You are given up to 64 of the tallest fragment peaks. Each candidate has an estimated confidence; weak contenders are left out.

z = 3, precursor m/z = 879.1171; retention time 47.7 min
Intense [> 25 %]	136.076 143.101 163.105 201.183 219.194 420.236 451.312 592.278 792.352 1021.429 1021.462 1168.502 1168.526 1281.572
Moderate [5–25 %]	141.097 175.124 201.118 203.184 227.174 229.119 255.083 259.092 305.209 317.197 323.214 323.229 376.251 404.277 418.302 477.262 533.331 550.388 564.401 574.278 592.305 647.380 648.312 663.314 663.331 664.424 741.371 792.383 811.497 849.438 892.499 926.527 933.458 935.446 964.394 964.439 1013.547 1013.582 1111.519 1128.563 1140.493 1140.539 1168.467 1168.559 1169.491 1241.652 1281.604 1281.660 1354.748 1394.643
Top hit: [iTRAQ8plex]-DGN[Deamidated]AEGN[Deamidated]GFLLLDSDFNVK[iTRAQ8plex] (confidence 0.99)
Modified residues: an iTRAQ 8-plex tag on the N-terminus, deamidation on N3, deamidation on N7 and an iTRAQ 8-plex tag on K19 | Molecular formula: C102[13C]14H179N27[15N]2O40 | Theoretical neutral mass: 2634.3275 Da | Precursor error: +0.8 ppm | Share of listed intensity explained: 41% | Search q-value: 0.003 | From protein: Methanethiol oxidase (Ahy_B04g069106, A0A444ZBQ0) | Organism: Arachis hypogaea | Neutral mass: 2634.329 Da | Residues the ladder does not order: G6-N7
Peak labels: 451.312: y1, 1021.429: b8, 592.278: b3, 1168.502: b9, 420.236: b1, 792.352: b5, 664.424: y3, 305.209: intact tag, 550.388: y2, 1128.563: y7, 1241.652: y8, 663.331: b4, 811.497: y4, 1354.748: y9, 1281.604: b10, 1394.643: b11, 964.394: b7, 477.262: b2, 926.527: y5, 574.278: b3-H2O, 1013.547: y6

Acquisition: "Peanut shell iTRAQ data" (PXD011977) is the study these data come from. Taxonomy: Arachis hypogaea. The sample: run type: fraction series; material: shell; extract: high-pH reversed-phase peptide fraction; itraq channels: mixed treatment conditions. The digest was prepared with trypsin. Instrument: TripleTOF 5600.